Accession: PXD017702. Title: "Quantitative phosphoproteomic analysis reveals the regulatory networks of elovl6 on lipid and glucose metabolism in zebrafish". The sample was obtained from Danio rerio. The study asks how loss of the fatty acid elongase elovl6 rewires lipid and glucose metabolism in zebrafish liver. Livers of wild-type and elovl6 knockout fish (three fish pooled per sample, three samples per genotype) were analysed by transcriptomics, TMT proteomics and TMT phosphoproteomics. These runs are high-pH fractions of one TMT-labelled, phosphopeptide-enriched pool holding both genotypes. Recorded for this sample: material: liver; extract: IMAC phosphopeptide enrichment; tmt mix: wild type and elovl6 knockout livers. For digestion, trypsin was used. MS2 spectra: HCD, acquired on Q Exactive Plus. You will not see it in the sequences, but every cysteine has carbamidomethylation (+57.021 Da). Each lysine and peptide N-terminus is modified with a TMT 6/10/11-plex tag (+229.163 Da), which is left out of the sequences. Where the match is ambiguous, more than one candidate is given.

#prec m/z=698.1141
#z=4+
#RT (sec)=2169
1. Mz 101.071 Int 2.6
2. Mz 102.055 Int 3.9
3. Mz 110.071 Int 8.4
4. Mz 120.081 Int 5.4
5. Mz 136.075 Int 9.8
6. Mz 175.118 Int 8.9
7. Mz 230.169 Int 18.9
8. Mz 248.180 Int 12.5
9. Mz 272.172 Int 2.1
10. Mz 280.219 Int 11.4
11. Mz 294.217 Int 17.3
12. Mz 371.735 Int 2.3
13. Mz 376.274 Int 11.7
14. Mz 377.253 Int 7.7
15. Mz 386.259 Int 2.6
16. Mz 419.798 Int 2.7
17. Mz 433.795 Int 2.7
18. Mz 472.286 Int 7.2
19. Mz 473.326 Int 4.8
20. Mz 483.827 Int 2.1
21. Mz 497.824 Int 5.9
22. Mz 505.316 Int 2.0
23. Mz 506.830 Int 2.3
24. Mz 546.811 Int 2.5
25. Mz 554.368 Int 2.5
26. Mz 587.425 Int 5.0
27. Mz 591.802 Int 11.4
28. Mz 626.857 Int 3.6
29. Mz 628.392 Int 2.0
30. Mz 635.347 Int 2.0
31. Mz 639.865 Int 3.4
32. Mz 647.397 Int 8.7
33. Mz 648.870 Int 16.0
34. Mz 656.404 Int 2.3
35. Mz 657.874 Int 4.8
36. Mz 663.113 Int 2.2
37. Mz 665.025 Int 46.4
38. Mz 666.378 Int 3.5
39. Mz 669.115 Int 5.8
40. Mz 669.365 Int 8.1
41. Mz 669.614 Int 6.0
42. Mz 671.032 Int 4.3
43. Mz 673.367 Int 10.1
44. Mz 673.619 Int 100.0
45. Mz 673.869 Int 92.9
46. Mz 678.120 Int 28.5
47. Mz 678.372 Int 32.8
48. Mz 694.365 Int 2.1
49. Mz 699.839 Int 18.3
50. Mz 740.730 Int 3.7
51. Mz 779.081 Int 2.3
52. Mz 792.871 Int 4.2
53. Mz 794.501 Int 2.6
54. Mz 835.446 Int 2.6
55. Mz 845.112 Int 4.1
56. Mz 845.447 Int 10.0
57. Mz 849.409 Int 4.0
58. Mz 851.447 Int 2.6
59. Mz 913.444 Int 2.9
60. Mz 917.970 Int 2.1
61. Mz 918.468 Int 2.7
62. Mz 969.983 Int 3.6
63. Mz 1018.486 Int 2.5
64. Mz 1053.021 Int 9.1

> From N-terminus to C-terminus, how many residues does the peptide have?
19 residues long.

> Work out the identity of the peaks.
175.118 y1; 472.286 y4; 635.347 y5; 591.802 y9^2+; 699.839 y11^2+; 792.871 y13^2+; 849.409 y14^2+; 913.444 y15^2+; 969.983 y16^2+; 587.425 b1; 294.217 b1^2+; 546.811 b5^2+; 1053.021 y18-98^2+; 377.253 b3-98^2+; 433.795 b4-98^2+; 497.824 b5-98^2+; 554.368 b6-98^2+; 647.397 b8-98^2+; 673.619 precursor-98^4+; 101.071 imm Q; 136.075 imm Y; 230.169 cleaved tag; 673.869 precursor-98^4+ 13C

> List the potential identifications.
KPS(ph)LQIADTDRNNYYPISR (99%)

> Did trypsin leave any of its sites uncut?
1 left uncut: after R11.

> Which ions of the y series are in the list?
y1, y4, y5, y9, y11, y13, y14, y15 and y16.

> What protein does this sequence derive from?
Phospholipid phosphatase 2 (plpp2a, A0ACD6B5N7), residues 267 to 285.

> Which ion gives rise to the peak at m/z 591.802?
Ion y9^2+ is the peak at m/z 591.802: the last 9 residues (RNNYYPISR), charge 2+.